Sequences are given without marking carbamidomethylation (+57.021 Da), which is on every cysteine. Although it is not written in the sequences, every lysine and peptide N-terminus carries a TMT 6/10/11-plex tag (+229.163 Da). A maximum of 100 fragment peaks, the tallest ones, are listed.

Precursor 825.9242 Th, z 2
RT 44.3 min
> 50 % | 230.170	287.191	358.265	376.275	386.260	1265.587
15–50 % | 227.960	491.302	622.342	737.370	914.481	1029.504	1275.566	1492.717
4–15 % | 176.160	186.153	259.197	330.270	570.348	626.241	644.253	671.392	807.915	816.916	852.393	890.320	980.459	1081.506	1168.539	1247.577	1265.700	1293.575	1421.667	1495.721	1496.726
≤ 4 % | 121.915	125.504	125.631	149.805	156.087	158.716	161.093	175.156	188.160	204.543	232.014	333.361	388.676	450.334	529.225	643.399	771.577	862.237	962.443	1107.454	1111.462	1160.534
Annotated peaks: 376.275 (y1 +K) | 491.302 (y2 +D) | 622.342 (y3 +M) | 737.370 (y4 +D) | 852.393 (y5 +D) | 980.459 (y6 +Q) | 1081.506 (y7 +T) | 1168.539 (y8 +S) | 1265.587 (y9 +P) | 287.191 (b1 +G) | 386.260 (b2 +V) | 570.348 (b4 +PS) | 671.392 (b5 +T) | 914.481 (b7 +QD) | 1029.504 (b8 +D) | 1160.534 (b9 +M) | 1275.566 (b10 +D) | 962.443 (y6-H2O) | 1247.577 (y9-H2O) | 259.197 (a1) | 358.265 (a2) | 643.399 (a5) | 816.916 (precursor-H2O++) | 529.225 (int. PSTQD) | 644.253 (int. PSTQDD) | 230.170 (intact tag)
Leading candidate: GVPSTQDDMDK
Match probability: 0.99
PTMs: only the fixed ones
Share of listed intensity explained: 80%
Backbone bonds with an ion: 10 of 10
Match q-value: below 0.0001
Measured neutral mass: 1649.834 Da

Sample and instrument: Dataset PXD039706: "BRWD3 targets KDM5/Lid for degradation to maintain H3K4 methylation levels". The sample was taken from Drosophila melanogaster. Recorded for this sample: material: embryos; time: 18-24 h after egg laying; extract: anti-HA immunoprecipitation; mixed conditions: BRWD3-HA IP and Oregon-R control IP, 3 replicates each. Digestion enzyme: trypsin. The peptide ions were fragmented by HCD; the mass spectrometer was Orbitrap Fusion.